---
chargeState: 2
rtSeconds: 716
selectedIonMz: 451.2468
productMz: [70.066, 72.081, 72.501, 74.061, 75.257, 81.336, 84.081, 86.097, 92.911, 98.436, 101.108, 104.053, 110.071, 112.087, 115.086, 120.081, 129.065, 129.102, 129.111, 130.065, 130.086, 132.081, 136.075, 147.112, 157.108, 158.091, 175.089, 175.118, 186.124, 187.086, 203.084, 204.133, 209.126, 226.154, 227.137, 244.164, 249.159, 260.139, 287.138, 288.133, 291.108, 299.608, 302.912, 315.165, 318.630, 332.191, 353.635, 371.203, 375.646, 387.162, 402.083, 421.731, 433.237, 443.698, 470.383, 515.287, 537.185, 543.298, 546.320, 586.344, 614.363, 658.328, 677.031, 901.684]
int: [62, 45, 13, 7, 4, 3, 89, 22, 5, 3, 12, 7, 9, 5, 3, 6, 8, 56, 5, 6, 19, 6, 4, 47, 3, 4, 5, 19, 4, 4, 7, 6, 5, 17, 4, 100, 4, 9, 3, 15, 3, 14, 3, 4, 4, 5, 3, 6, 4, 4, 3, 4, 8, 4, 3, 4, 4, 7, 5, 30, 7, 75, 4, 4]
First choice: TWVRDPK (confidence 0.98)
Mass error: -3.0 ppm | Bonds covered: 5 of 6 | From protein: HEAT repeat domain-containing protein (NITMOv2_4500, A0A0K2GJ22) | Organism: Nitrospira moscoviensis | Precursor neutral mass: 900.479 Da | Stretches of unproven order: T1-W2
Peak identities:
70.066,imm. P
72.081,imm. V
74.061,a1
84.081,imm. K-NH3
101.108,imm. K
112.087,imm. R-NH3
129.102,y1-H2O
130.086,y1-NH3
147.112,y1
226.154,y2-H2O
227.137,y2-NH3
244.164,y2
260.139,a2
288.133,b2
371.203,internal VRD
515.287,y4
543.298,b4
614.363,y5
658.328,b5
Probably co-isolated: M[Oxidation]HDHVAVITGGAK [z=3] - y4 332.191, y5 433.237, b4 537.185, y6 546.320

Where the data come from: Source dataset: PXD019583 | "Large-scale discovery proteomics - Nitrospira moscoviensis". The sample was prepared from Nitrospira moscoviensis. Experimental condition: run type: fraction series; strain: M-1; genome: NZ_CP011801.1; material: cells; medium: NOB mineral salts medium with nitrite; setting: membrane bioreactor, steady state; extract: soluble protein fraction, high pH reversed-phase fractionated; fraction: high pH fraction 3. Digested with trypsin. The experiment used Q Exactive as its mass spectrometer.